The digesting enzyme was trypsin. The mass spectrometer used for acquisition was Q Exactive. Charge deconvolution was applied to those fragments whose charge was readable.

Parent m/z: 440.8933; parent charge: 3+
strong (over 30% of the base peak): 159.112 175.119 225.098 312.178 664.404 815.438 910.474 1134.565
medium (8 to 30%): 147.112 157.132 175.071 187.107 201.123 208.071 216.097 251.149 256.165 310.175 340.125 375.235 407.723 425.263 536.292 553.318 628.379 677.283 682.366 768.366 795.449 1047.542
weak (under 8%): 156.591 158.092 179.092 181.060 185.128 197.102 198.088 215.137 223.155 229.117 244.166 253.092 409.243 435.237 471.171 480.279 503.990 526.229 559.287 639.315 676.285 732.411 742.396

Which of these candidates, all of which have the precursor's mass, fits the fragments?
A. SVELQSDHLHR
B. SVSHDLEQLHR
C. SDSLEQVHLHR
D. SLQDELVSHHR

Best fit: B
For the b and y ions, the match counts are 6 for A, 14 for B, 4 for C and 4 for D.

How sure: confident
Annotation: y2 2+ 156.591, y1-NH3 158.092, a2 159.112, y1 175.119, b2 187.107, internal SH-CO 197.102, internal DL-CO 201.123, internal LH-CO 223.155, internal SH 225.098, internal DL 229.117, internal LH 251.149, internal HD 253.092, y2 312.178, internal SHD 340.125, y3 425.263, b5 526.229, y4-NH3 536.292, y4 553.318, b6 639.315, y5 682.366, b7 768.366, y6 795.449, y7 910.474, y8 1047.542, y9 1134.565